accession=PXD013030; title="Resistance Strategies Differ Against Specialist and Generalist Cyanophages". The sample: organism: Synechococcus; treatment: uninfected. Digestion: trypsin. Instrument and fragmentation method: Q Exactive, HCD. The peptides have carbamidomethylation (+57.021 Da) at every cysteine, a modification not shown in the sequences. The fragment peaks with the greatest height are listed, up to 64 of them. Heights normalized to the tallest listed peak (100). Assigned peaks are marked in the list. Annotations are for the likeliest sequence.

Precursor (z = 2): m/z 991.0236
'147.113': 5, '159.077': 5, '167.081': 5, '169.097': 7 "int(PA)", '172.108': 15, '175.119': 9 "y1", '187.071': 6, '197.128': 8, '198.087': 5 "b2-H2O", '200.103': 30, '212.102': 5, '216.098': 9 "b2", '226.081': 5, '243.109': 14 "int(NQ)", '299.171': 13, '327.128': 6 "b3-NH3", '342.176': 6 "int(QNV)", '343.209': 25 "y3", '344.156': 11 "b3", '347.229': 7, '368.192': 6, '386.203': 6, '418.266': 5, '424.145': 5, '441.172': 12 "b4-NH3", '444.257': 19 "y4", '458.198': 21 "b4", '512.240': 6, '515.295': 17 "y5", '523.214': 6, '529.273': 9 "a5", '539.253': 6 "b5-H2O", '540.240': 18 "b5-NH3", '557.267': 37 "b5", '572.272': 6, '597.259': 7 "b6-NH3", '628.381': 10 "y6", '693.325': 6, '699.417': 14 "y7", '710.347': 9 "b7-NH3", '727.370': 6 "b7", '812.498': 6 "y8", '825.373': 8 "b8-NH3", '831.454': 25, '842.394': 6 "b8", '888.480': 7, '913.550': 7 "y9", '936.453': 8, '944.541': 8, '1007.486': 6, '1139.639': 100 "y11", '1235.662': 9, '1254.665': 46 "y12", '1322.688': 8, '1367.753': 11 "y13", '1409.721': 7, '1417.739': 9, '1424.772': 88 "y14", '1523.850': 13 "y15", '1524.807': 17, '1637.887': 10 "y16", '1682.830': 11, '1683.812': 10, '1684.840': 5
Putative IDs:
  TNQNVGLDPETLALATPAR (0.98)
Mods: none
Formula: C84H141N25O30
Calculated monoisotopic mass: 1980.0276 Da
Precursor error: +2.5 ppm
Cleavages seen: 15 of 18
Neutral mass: 1980.033 Da